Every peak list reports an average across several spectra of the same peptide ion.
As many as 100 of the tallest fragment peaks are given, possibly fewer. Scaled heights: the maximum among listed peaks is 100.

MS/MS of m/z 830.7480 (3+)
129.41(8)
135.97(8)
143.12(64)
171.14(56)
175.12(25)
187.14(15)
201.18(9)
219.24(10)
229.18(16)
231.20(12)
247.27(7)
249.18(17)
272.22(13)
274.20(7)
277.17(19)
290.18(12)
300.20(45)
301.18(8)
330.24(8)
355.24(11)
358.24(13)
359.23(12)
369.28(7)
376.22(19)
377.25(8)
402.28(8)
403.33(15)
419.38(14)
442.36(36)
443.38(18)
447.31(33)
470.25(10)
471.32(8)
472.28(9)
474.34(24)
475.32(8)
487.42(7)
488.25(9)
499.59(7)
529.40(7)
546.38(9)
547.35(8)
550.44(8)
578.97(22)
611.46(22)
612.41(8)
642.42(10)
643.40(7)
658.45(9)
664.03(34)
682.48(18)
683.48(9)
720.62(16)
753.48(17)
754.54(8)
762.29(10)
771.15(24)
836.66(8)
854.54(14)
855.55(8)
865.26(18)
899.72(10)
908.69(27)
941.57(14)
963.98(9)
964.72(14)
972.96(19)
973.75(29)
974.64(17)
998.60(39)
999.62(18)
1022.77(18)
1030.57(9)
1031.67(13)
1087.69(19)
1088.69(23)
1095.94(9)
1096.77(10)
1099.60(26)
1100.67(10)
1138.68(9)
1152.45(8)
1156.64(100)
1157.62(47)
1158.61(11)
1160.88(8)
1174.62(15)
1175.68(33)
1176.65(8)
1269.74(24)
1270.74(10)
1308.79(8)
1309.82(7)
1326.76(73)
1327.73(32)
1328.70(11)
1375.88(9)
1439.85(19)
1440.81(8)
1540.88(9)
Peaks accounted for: {"143.12": "a2", "171.14": "b2", "175.12": "y1", "272.22": "a3 or y2-H2O", "290.18": "y2", "300.20": "b3", "403.33": "y3", "447.31": "b4", "474.34": "y4", "475.32": "y4 iso1", "546.38": "b5", "550.44": "y11 2+", "578.97": "y12 2+", "611.46": "y5 or b12 2+", "664.03": "y14 2+", "682.48": "y6", "683.48": "y6 iso1", "720.62": "y15 2+", "753.48": "y7", "754.54": "y7 iso1", "771.15": "y16 2+", "836.66": "y17 2+", "854.54": "y8", "855.55": "y8 iso1", "865.26": "y18 2+", "899.72": "y19-H2O 2+", "908.69": "y19 2+", "941.57": "y9", "972.96": "y20 2+", "998.60": "y10", "999.62": "y10 iso1", "1022.77": "y21 2+", "1099.60": "y11", "1100.67": "y11 iso1", "1138.68": "y12-H2O", "1156.64": "y12", "1157.62": "y12 iso1", "1160.88": "y23 2+", "1269.74": "y13", "1270.74": "y13 iso1", "1308.79": "y14-H2O", "1309.82": "y14-H2O iso1", "1326.76": "y14", "1327.73": "y14 iso1", "1439.85": "y15", "1440.81": "y15 iso1", "1540.88": "y16"}
Top hit: AVEFVESGMTLGLGTGSTAAHALDR (prob. 0.99)
Matched intensity: 62%
Backbone bonds with an ion: 22 of 24
Residues whose order the peaks leave open: A1-V2, A20-H21

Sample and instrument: The sample analysed here came from Zea mays. MS/MS fragmentation: HCD. Fragment tolerance: 0.5 m/z.